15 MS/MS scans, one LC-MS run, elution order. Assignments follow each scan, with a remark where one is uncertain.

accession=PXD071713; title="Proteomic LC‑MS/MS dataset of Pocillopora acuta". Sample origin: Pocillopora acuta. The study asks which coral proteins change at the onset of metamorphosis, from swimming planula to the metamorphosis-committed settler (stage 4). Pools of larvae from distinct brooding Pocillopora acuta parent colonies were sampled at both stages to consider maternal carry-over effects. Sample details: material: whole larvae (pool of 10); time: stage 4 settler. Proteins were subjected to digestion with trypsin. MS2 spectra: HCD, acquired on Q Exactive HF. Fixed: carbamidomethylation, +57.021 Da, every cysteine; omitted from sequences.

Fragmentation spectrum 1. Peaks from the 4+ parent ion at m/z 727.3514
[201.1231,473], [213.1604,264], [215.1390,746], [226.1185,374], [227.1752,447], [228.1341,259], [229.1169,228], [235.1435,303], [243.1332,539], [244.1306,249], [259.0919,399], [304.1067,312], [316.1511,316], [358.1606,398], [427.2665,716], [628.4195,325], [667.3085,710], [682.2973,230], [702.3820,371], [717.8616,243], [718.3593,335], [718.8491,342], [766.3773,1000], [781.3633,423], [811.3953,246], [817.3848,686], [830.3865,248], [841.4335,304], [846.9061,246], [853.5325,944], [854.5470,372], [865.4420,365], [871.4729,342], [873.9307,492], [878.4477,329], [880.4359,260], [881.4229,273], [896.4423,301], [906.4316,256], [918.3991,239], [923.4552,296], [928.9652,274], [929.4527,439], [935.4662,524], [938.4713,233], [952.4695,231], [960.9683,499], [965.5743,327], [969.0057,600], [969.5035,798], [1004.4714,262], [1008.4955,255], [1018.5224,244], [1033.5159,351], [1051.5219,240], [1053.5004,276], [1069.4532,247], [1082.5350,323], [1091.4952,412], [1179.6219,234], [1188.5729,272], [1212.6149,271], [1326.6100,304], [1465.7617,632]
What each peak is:
y7-H2O 766.3773
y15++ 817.3848
y16++ 873.9307
b9 918.3991
y17-H2O++ 928.9652
y17-NH3++ 929.4527
y9 1004.4714
y19++ 1051.5219
y10 1091.4952
Candidates: {"VGWSTDSANLQLGEDKLSYGYDSSGKK as its M+1 isotope": 0.60}
Precursor neutral mass: 2905.376 Da (M+1 peak)

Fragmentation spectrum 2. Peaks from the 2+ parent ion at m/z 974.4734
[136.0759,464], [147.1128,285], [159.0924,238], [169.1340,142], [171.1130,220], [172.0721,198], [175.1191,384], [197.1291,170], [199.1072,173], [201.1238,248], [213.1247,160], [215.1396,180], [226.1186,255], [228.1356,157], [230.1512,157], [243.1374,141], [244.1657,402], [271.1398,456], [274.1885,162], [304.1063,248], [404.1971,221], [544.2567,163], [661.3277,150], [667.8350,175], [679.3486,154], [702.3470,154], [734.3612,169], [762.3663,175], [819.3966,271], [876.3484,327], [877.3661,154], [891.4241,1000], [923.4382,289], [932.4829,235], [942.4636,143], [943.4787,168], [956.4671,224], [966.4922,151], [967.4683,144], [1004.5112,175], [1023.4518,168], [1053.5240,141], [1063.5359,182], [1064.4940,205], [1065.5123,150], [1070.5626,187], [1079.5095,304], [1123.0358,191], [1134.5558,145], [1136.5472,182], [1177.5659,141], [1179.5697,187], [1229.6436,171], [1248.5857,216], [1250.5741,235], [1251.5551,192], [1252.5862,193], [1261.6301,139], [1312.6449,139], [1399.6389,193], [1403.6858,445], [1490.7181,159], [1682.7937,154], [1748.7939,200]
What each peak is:
y1 147.1128
Imm-W 159.0924
b2 172.0721
b3 271.1398
b5 544.2567
y6 679.3486
y13++ 702.3470
y8 891.4241
y9 1004.5112
b11-NH3 1136.5472
b12-H2O 1250.5741
b12-NH3 1251.5551
y13 1403.6858
y14 1490.7181
Candidates: {"NGVWSPSNTIPDCVVSSK as its M+1 isotope": 0.90}
Chemical formula: C83H131N23O29S
Share of listed intensity explained: 29%
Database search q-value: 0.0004
Precursor neutral mass: 1946.932 Da (M+1 peak)

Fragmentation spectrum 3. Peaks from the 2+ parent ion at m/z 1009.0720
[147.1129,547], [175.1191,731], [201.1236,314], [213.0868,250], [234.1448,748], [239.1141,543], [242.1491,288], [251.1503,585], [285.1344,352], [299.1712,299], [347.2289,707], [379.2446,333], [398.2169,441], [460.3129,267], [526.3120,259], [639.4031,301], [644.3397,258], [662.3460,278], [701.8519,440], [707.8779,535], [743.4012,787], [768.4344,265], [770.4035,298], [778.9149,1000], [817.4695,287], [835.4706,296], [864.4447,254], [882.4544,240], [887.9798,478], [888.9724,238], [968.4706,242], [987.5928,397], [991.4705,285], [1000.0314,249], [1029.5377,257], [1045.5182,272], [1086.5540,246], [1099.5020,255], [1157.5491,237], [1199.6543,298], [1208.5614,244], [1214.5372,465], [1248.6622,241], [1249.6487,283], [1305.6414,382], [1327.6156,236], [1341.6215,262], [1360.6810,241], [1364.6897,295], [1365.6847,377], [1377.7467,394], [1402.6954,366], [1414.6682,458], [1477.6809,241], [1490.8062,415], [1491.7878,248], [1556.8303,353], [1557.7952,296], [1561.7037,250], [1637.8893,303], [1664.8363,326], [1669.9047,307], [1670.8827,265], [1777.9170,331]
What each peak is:
y1 147.1129
internal LS 201.1236
y2 234.1448
internal LH 251.1503
internal HF 285.1344
y3 347.2289
b3 379.2446
internal LHF 398.2169
y4 460.3129
b4 526.3120
b5 639.4031
b13++ 707.8779
b14++ 743.4012
b6 768.4344
b15-NH3++ 770.4035
b15++ 778.9149
y9 817.4695
b16++ 835.4706
y17++ 887.9798
y11 987.5928
b8 1029.5377
b9 1086.5540
b10 1199.6543
y14 1377.7467
y15 1490.8062
b15 1556.8303
y16 1637.8893
b16 1669.9047
Candidates: {"KLHFIENFGLSGAAAIISK as its M+1 isotope": 0.99}
Chemical formula: C94H150N24O25
Share of listed intensity explained: 51%
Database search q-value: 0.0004
Precursor neutral mass: 2016.129 Da (M+1 peak)

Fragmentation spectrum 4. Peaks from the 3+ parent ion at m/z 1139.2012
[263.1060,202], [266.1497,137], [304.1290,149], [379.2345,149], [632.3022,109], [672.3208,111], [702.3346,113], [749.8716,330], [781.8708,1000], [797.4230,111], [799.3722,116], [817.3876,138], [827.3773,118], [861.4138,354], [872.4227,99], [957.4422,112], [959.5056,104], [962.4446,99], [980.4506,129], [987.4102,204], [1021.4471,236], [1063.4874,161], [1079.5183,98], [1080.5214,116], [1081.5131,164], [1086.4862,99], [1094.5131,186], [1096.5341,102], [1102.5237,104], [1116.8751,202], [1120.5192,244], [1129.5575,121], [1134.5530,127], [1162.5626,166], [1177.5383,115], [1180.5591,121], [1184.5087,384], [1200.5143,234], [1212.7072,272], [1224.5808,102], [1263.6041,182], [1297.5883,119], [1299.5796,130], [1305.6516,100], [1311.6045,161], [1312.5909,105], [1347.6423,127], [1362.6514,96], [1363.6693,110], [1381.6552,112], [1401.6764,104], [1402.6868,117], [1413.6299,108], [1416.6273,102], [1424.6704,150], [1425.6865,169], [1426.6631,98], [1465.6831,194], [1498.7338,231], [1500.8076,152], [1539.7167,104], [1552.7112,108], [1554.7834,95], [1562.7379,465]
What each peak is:
internal PPA 266.1497
internal PPAI 379.2345
y13-CH4SO++ 749.8716
y13++ 781.8708
b8-H2O 799.3722
b8 817.3876
y7 861.4138
y8-CH4SO 957.4422
b9-H2O 962.4446
b9 980.4506
y8 1021.4471
b10-H2O 1063.4874
b11-H2O 1162.5626
b11 1180.5591
y9 1184.5087
b12-H2O 1263.6041
y10 1297.5883
y12-CH4SO 1401.6764
y12-CH4SO M+1 1402.6868
y12 1465.6831
y13-CH4SO 1498.7338
y13 1562.7379
Candidates: {"AGLTQSCVYTVTVLDN(deam)EPPAIYCPQNM(ox)EVK as its M+1 isotope": 0.60, "AGLTQSCVYTVTVLDNEPPAIYCPQNM(ox)EVK as its M+2 isotope": 0.25}
The extra dalton could be deamidation or an isotope peak.
Protein: Sushi, von Willebrand factor type A, EGF and pentraxin domain-containing protein 1 (pdam_00014858, A0A3M6THX7)
Precursor neutral mass: 3414.582 Da (M+1 peak)

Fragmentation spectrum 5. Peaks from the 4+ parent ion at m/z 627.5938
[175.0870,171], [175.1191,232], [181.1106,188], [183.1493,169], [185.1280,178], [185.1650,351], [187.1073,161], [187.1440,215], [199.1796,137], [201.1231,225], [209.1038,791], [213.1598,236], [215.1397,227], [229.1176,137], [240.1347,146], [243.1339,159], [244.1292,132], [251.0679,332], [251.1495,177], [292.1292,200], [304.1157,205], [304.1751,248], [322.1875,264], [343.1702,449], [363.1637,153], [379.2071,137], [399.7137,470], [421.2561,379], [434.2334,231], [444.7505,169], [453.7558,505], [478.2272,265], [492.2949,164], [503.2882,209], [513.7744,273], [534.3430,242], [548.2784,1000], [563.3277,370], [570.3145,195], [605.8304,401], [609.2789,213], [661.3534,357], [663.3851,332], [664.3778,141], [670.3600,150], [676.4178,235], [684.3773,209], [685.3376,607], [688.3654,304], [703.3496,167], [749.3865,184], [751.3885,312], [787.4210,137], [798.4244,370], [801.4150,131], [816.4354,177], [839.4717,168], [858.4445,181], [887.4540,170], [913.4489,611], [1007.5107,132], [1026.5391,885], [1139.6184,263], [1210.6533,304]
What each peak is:
y1 175.1191
a2 181.1106
internal AL 185.1280
internal LV-CO 185.1650
b2 209.1038
internal LV 213.1598
internal LE-CO 215.1397
y6+++ 229.1176
internal LE 243.1339
internal KD 244.1292
internal LH 251.1495
internal YQ 292.1292
b3-H2O 304.1751
b3 322.1875
y6++ 343.1702
internal YQA 363.1637
y7++ 399.7137
b4 421.2561
y4 434.2334
b8-H2O++ 444.7505
b8++ 453.7558
b9++ 503.2882
y9++ 513.7744
b5 534.3430
y5 548.2784
y10++ 570.3145
y11++ 605.8304
y12-NH3++ 661.3534
b6 663.3851
b12++ 684.3773
y6 685.3376
y13++ 751.3885
y7 798.4244
y15++ 858.4445
y8 913.4489
y9 1026.5391
y10 1139.6184
y11 1210.6533
Candidates: {"HALVLEKDVYQALLDLHNTASR as its M+1 isotope": 0.99}
Chemical formula: C111H180N32O34
Share of listed intensity explained: 72%
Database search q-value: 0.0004
Precursor neutral mass: 2506.346 Da (M+1 peak)

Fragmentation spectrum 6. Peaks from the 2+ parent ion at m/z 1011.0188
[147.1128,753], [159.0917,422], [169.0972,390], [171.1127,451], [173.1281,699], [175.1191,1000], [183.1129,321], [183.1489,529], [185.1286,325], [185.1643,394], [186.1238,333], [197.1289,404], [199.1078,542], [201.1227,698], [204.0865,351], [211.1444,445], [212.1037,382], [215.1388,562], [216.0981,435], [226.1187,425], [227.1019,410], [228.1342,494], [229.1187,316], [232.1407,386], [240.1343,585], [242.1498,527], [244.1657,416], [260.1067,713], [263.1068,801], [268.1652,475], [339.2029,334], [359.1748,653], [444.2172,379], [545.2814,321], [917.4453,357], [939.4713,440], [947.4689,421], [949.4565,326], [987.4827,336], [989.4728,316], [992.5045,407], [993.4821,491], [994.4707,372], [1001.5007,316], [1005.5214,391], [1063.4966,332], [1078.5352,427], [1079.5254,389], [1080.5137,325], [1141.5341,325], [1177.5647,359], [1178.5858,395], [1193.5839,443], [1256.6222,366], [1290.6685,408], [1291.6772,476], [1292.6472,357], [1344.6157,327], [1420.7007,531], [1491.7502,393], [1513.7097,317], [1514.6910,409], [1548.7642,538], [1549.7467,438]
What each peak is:
y1 147.1128
b2 260.1067
b3 359.1748
y4 545.2814
precursor-H2O++ 1001.5007
y13 1420.7007
y14 1491.7502
y15 1548.7642
Candidates: {"VCVIGAGPSGMSVLFHFNK as its M+1 isotope": 0.80}
Precursor neutral mass: 2020.023 Da (M+1 peak)

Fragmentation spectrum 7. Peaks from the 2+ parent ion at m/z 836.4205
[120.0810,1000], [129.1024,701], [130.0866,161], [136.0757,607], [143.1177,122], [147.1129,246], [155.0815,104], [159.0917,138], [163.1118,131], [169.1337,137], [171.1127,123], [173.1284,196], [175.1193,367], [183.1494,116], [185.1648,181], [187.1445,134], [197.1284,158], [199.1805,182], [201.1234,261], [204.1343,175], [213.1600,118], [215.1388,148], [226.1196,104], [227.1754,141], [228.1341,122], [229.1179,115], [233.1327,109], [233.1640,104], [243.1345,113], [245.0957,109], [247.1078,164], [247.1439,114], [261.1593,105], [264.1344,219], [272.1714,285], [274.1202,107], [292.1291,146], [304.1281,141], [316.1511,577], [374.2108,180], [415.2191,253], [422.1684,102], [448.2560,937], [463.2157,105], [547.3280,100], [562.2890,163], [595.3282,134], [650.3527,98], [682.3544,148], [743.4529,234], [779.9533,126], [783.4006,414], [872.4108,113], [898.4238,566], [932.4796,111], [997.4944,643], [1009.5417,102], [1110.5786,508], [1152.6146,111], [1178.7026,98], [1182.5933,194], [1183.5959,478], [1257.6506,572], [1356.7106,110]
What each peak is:
Imm-F 120.0810
y1-H2O 129.1024
y1-NH3 130.0866
Imm-Y 136.0757
y1 147.1129
Imm-W 159.0917
y2 204.1343
a2 264.1344
b2-H2O 274.1202
b2 292.1291
b3-NH3 422.1684
y4 448.2560
y5 547.3280
y7 743.4529
Candidates: {"QYFSSWEPVVPFGK as its M+1 isotope": 0.75}
Precursor neutral mass: 1670.826 Da (M+1 peak)

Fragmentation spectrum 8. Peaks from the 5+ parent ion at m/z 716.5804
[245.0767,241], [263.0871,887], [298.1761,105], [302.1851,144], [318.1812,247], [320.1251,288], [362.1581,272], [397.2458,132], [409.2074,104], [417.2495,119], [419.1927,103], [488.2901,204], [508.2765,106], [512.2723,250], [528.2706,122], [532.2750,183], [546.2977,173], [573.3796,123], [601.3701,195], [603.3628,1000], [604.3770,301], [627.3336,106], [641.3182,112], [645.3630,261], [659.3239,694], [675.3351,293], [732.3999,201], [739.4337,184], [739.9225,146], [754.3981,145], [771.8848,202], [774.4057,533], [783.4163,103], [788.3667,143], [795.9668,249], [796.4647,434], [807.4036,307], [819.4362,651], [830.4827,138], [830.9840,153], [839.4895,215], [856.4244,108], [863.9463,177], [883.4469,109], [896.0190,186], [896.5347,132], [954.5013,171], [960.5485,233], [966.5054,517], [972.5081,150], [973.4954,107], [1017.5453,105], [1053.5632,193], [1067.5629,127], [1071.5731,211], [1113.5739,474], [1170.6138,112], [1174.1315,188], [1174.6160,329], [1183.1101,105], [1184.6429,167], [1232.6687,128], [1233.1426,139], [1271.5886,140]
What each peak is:
y5++ 302.1851
internal PVIS 397.2458
y5 603.3628
y6 732.3999
b13++ 739.4337
b14++ 795.9668
b7 796.4647
y7 819.4362
b15-H2O++ 830.4827
b15-NH3++ 830.9840
b15++ 839.4895
b16++ 896.0190
b17++ 960.5485
y8 966.5054
y9 1113.5739
b21-H2O++ 1174.1315
b21-NH3++ 1174.6160
b21++ 1183.1101
b22++ 1232.6687
Candidates: {"KKAPEIEPYKPPVISLENEDSVFFSEPFAIR as its M+2 isotope": 0.85}
Chemical formula: C167H254N38O49
Share of listed intensity explained: 38%
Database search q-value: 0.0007
Protein: Calnexin (pdam_00007231, A0A3M6US49)
Precursor neutral mass: 3577.866 Da (M+2 peak)

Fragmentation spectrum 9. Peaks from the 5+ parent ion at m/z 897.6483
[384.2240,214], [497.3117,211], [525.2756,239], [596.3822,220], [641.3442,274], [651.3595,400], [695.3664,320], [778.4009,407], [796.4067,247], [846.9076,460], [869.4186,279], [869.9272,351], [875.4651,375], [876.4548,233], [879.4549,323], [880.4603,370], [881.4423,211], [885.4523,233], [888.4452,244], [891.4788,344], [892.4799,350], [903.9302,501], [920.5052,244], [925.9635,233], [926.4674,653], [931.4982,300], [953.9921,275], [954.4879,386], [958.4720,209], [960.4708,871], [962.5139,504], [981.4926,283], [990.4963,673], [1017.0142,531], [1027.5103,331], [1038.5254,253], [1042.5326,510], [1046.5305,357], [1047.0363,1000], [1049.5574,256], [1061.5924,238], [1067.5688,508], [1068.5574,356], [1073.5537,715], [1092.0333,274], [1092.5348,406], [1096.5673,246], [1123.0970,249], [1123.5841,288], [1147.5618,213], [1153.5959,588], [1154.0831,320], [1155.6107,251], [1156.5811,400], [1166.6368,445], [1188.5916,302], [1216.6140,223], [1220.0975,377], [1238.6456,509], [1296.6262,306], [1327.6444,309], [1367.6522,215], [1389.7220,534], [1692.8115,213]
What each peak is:
b10-H2O++ 525.2756
y5 651.3595
y11++ 695.3664
y7 879.4549
y14++ 880.4603
b9 920.5052
y15++ 953.9921
y15++ M+1 954.4879
y16++ 1027.5103
y8 1042.5326
b10-H2O 1049.5574
b10 1067.5688
y17++ 1092.0333
y17++ M+1 1092.5348
b32+++ 1147.5618
y9 1155.6107
b11 1166.6368
y20++ 1220.0975
y22++ 1327.6444
y11 1389.7220
Candidates: {"LPAHFGPLSFVFTGSGNVSQGAQEM(ox)FQELPHIYVEPHELR as its M+2 isotope": 0.85}
Chemical formula: C205H301N53O59S
Share of listed intensity explained: 30%
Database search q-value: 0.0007
Precursor neutral mass: 4483.205 Da (M+2 peak)

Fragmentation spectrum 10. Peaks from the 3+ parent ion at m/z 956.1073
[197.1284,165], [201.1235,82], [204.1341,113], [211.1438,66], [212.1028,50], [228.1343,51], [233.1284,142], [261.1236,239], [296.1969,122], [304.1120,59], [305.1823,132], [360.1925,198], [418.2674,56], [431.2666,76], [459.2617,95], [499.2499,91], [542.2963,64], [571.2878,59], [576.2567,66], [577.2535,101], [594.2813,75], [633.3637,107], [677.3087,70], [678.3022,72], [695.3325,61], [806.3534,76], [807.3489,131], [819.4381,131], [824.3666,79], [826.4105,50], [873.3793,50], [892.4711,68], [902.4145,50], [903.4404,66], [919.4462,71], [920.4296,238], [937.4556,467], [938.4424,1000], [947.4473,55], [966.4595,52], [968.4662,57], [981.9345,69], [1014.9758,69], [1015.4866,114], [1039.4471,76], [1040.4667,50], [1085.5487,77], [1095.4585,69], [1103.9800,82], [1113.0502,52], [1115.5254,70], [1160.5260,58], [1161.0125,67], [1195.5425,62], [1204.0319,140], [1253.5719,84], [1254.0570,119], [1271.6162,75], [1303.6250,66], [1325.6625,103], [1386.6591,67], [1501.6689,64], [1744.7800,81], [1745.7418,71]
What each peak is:
y4-NH3++ 201.1235
y2 204.1341
a2 233.1284
b2 261.1236
internal PVV 296.1969
y3 305.1823
b3 360.1925
y4 418.2674
a4 431.2666
b4 459.2617
y6 633.3637
y13-H2O++ 806.3534
y7 819.4381
b8 903.4404
y16++ 981.9345
y17++ 1039.4471
y9 1085.5487
y18-NH3++ 1095.4585
y18++ 1103.9800
y19++ 1160.5260
y20++ 1204.0319
y21++ 1253.5719
y10 1271.6162
y11 1386.6591
y12 1501.6689
y14 1744.7800
Candidates: {"YPVVSIEDAFDQDDWEHWSQLTGK as its M+1 isotope": 0.99}
Chemical formula: C130H181N31O43
Share of listed intensity explained: 38%
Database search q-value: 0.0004
Precursor neutral mass: 2865.300 Da (M+1 peak)

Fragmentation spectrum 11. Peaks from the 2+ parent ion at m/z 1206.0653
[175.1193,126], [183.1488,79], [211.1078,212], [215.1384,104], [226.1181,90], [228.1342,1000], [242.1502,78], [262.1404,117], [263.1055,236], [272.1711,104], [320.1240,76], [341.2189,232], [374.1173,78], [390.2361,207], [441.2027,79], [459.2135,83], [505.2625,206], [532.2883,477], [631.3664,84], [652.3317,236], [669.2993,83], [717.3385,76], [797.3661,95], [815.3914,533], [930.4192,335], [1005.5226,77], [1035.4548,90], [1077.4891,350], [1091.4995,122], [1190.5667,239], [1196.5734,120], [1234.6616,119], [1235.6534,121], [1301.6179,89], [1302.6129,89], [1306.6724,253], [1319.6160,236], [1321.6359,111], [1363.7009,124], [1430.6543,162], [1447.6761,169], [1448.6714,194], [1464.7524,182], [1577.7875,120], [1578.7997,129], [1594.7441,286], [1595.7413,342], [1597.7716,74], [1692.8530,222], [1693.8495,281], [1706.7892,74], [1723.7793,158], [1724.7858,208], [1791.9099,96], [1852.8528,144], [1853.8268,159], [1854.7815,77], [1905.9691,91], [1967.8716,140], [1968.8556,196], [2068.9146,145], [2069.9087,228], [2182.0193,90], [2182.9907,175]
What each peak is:
b2-NH3 211.1078
internal LT 215.1384
b2 228.1342
internal QL 242.1502
y2 262.1404
internal FD 263.1055
b3 341.2189
internal DEE 374.1173
y3 390.2361
y4 505.2625
y5 652.3317
b6-NH3 669.2993
b7-H2O 797.3661
b7 815.3914
y7 930.4192
y8 1077.4891
y17++ 1091.4995
y9 1190.5667
y10-H2O 1301.6179
y10-NH3 1302.6129
y10 1319.6160
y11-NH3 1430.6543
y11 1447.6761
y11 M+1 1448.6714
b13 1594.7441
b13 M+1 1595.7413
y13-NH3 1706.7892
y13 1723.7793
y13 M+1 1724.7858
y14 1852.8528
y15 1967.8716
y16 2068.9146
y16 M+1 2069.9087
y17 2182.0193
Candidates: {"VQLTDEEFQELFDYFDKDK as its M+2 isotope": 0.99}
Chemical formula: C110H157N23O38
Share of listed intensity explained: 64%
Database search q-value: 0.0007
Protein: EF-hand domain-containing protein (pdam_00013250, A0A3M6TII7)
Precursor neutral mass: 2410.116 Da (M+2 peak)

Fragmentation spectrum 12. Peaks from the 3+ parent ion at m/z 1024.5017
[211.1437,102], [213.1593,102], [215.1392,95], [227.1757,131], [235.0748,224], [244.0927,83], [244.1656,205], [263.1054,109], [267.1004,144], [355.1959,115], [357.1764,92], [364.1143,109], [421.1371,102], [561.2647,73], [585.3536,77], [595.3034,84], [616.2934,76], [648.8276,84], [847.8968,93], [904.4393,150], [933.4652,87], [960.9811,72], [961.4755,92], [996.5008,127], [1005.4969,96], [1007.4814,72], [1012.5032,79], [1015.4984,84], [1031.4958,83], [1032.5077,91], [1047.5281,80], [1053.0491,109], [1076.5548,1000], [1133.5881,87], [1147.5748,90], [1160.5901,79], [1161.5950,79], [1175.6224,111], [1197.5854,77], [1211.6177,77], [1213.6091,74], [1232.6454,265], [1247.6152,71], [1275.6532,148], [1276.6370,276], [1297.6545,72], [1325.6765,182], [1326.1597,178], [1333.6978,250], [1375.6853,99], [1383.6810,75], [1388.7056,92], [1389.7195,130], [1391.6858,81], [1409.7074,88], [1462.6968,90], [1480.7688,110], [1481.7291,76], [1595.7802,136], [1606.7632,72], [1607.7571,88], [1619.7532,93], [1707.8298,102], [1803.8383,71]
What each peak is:
b2 235.0748
b4 421.1371
y4 561.2647
y8 1031.4958
y8 M+1 1032.5077
y23++ 1325.6765
y25-H2O++ 1409.7074
y13 1619.7532
y15 1803.8383
Candidates: {"M(ox)SADPDLASILHALTETEQEDLIQEER as its M+1 isotope": 0.50}
Precursor neutral mass: 3070.483 Da (M+1 peak)

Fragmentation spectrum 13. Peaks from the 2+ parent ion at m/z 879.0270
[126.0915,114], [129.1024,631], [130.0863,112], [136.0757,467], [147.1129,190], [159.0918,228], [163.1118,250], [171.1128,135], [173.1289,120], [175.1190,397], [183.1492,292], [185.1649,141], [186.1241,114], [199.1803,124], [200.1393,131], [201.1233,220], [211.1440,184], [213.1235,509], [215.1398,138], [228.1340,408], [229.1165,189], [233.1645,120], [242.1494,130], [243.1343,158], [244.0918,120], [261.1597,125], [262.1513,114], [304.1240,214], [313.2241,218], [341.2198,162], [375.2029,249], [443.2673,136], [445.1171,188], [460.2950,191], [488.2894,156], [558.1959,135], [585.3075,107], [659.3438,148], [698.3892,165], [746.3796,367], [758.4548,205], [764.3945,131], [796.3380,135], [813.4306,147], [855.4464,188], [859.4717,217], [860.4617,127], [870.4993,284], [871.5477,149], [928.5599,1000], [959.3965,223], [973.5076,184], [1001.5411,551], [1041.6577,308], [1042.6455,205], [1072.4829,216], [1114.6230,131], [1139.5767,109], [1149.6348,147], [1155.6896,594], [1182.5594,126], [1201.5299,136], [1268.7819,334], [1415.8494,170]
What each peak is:
b2 171.1128
y1 175.1190
a3 200.1393
b3 228.1340
a4 313.2241
b4 341.2198
internal FLN 375.2029
a5 460.2950
b5 488.2894
b7-NH3 698.3892
y7 758.4548
y8 871.5477
y9 928.5599
y10 1041.6577
y11 1155.6896
y12 1268.7819
y13 1415.8494
Candidates: {"LGGLFLNIGLSNGVLLR as its M+1 isotope": 0.99}
Chemical formula: C81H138N22O21
Share of listed intensity explained: 35%
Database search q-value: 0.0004
Protein: Splicing factor 3B subunit 3 (PMEA_00029267, A0AAU9W2D1)
Precursor neutral mass: 1756.039 Da (M+1 peak)

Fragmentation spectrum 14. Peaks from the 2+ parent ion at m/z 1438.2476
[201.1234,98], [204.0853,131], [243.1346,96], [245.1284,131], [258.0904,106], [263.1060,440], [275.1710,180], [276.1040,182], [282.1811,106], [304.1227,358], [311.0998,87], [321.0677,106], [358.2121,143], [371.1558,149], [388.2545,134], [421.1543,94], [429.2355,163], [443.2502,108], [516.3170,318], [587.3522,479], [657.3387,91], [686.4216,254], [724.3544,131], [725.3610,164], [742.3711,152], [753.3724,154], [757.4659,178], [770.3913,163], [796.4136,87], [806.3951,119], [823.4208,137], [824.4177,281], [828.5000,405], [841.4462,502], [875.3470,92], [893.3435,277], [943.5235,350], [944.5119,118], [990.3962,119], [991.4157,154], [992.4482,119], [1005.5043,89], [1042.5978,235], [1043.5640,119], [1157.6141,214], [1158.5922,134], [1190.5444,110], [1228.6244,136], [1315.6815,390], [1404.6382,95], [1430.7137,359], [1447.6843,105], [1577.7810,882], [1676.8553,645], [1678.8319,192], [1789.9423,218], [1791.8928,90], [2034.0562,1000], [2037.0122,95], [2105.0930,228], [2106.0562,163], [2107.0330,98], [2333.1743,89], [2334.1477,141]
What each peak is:
y2-NH3 201.1234
internal LE 243.1346
internal PF 245.1284
y3 275.1710
b3-H2O 282.1811
internal PFI 358.2121
y4 388.2545
b4 429.2355
internal SLEL 443.2502
y6 516.3170
y7 587.3522
y8 686.4216
b8-NH3 753.3724
y9 757.4659
b8 770.3913
b9-H2O 823.4208
b9-NH3 824.4177
y10 828.5000
b9 841.4462
y11 943.5235
y12 1042.5978
y13 1157.6141
y25-NH3++ 1158.5922
y15 1315.6815
y16 1430.7137
y17 1577.7810
y18 1676.8553
y19 1789.9423
y21 2034.0562
y22 2105.0930
y25 2333.1743
Candidates: {"VSLELGGNAPFIVFDSADVDAAVAGALGAK as its M+1 isotope": 0.99}
Chemical formula: C129H204N32O42
Share of listed intensity explained: 65%
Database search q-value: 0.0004
Protein: Succinate-semialdehyde dehydrogenase (PMEA_00017777, A0AAU9X4X9)
Precursor neutral mass: 2874.481 Da (M+1 peak)

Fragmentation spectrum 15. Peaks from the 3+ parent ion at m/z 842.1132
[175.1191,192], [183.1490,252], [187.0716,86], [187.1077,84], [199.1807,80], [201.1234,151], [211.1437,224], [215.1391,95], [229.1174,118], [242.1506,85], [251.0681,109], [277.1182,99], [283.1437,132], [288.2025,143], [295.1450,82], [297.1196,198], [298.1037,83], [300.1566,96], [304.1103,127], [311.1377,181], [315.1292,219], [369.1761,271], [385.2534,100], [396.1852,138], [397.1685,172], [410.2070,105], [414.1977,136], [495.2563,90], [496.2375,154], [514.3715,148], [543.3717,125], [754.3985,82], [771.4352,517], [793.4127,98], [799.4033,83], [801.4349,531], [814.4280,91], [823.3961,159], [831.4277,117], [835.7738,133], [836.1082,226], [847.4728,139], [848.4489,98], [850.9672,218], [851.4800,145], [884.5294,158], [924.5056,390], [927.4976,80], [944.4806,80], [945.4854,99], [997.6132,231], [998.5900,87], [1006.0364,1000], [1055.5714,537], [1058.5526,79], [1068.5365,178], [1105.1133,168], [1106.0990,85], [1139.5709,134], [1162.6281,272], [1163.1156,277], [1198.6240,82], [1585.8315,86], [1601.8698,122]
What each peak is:
y1 175.1191
internal PI-CO 183.1490
internal AD 187.0716
internal VE-CO 201.1234
internal PI 211.1437
internal IT 215.1391
internal VE 229.1174
internal YF-CO 283.1437
b3-H2O 297.1196
b3-NH3 298.1037
internal YF 311.1377
b3 315.1292
b4-H2O 396.1852
b4-NH3 397.1685
internal VYF 410.2070
b4 414.1977
b5-H2O 495.2563
b5-NH3 496.2375
y4 543.3717
y13++ 801.4349
b7 823.3961
precursor-H2O+++ 835.7738
precursor-NH3+++ 836.1082
y14++ 850.9672
y15++ 924.5056
y16++ 1006.0364
y17++ 1055.5714
y18++ 1105.1133
y19++ 1162.6281
y13 1601.8698
Candidates: {"QADVVYFVPITEQFVEDVIRR as its M+1 isotope": 0.90}
Chemical formula: C116H179N29O34
Share of listed intensity explained: 60%
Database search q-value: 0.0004
Precursor neutral mass: 2523.318 Da (M+1 peak)